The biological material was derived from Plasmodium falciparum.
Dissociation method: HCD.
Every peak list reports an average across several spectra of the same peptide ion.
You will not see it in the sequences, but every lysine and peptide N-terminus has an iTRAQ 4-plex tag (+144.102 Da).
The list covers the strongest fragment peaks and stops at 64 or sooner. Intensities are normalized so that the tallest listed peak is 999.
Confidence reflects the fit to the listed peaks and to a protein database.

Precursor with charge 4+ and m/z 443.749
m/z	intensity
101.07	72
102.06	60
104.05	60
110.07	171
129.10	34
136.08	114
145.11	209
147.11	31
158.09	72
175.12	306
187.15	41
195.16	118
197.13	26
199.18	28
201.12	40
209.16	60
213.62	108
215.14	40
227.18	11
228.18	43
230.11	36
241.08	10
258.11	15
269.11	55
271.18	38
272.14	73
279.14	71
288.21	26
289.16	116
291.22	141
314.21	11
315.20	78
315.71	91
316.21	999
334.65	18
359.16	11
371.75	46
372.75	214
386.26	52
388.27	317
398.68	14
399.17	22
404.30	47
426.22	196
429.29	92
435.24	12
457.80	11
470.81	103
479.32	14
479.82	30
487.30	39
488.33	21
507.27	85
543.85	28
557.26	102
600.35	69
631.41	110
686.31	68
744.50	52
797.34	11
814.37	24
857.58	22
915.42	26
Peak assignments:
| m/z | ion |
|---|---|
| 101.07 | immonium Q |
| 102.06 | immonium E |
| 104.05 | immonium M |
| 110.07 | immonium H |
| 145.11 | intact tag |
| 158.09 | y1-NH3 |
| 175.12 | y1 |
| 187.15 | internal LT-CO |
| 197.13 | internal LT-H2O |
| 199.18 | internal IL-CO |
| 209.16 | b1++ |
| 213.62 | y3++ |
| 215.14 | internal LT |
| 227.18 | internal IL |
| 230.11 | internal TQ |
| 258.11 | internal QE |
| 269.11 | internal MH |
| 272.14 | y2-NH3 |
| 279.14 | y4++ |
| 289.16 | y2 |
| 316.21 | b3++ |
| 334.65 | y5-H2O++ |
| 359.16 | internal TQE |
| 372.75 | b4++ |
| 398.68 | y6-H2O++ |
| 399.17 | y6-NH3++ |
| 426.22 | y3 |
| 429.29 | b5++ |
| 470.81 | b6-H2O++ |
| 479.82 | b6++ |
| 543.85 | b7++ |
| 557.26 | y4 |
| 631.41 | b3 |
| 686.31 | y5 |
| 797.34 | y6-NH3 |
| 814.37 | y6 |
| 857.58 | b5 |
| 915.42 | y7 |
Rank 1: KVDILTQEMHNR, high
Modified residues: only the fixed ones
Chemical formula: C70[13C]6H130N22[15N]2O22S
Calculated monoisotopic mass: 1770.9654 Da
Explained intensity: 71%
Cleavages seen: 10 of 11
Order taken from the database: V2-D3